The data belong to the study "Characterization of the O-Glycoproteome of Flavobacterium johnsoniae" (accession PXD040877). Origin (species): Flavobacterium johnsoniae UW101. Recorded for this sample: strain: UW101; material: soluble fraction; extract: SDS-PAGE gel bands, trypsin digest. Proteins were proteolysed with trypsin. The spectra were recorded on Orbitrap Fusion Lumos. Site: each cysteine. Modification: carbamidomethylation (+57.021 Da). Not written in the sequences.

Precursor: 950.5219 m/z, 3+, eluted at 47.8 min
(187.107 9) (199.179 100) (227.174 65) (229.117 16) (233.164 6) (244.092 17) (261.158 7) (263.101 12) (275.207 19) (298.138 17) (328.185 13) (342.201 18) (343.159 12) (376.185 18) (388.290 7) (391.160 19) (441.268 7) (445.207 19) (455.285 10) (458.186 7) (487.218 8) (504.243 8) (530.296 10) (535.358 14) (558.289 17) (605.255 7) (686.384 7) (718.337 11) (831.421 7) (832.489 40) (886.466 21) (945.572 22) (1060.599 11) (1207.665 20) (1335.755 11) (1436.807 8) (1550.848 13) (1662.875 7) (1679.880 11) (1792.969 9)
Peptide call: LLLDVQDFLIENTKFDLPAEFLKK [near certain]
Theoretical neutral mass: 2848.5626 Da
Error: -6.6 ppm
Intensity explained: 89%
Cleavages seen: 14 of 23
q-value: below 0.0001
Protein match: Trigger factor, N-terminal domain protein (Fjoh_1701, A5FJ86)
Residues: 291-314
Residues whose order the peaks leave open: L3-D4, V5-L9, P18-E20
Marked peaks:
(187.107 9)(?) (199.179 100)(a2) (227.174 65)(b2) (229.117 16)(internal-LD) (233.164 6)(internal-FL-28) (244.092 17)(internal-QD) (261.158 7)(internal-FL) (263.101 12)(internal-DF) (275.207 19)(y2) (298.138 17)(internal-PAE) (328.185 13)(internal-LDV) (342.201 18)(internal-LLD) (343.159 12)(internal-DVQ) (376.185 18)(internal-DFL) (388.290 7)(y3) (391.160 19)(internal-QDF) (441.268 7)(internal-LLDV) (445.207 19)(internal-PAEF) (455.285 10)(b4) (458.186 7)(internal-DVQD) (487.218 8)(?) (504.243 8)(internal-QDFL) (530.296 10)(?) (535.358 14)(y4) (558.289 17)(internal-PAEFL) (605.255 7)(?) (686.384 7)(internal-PAEFLK) (718.337 11)(?) (831.421 7)(?) (832.489 40)(y7) (886.466 21)(?) (945.572 22)(y8) (1060.599 11)(y9) (1207.665 20)(y10) (1335.755 11)(y11) (1436.807 8)(y12) (1550.848 13)(y13) (1662.875 7)(y14-17) (1679.880 11)(y14) (1792.969 9)(y15)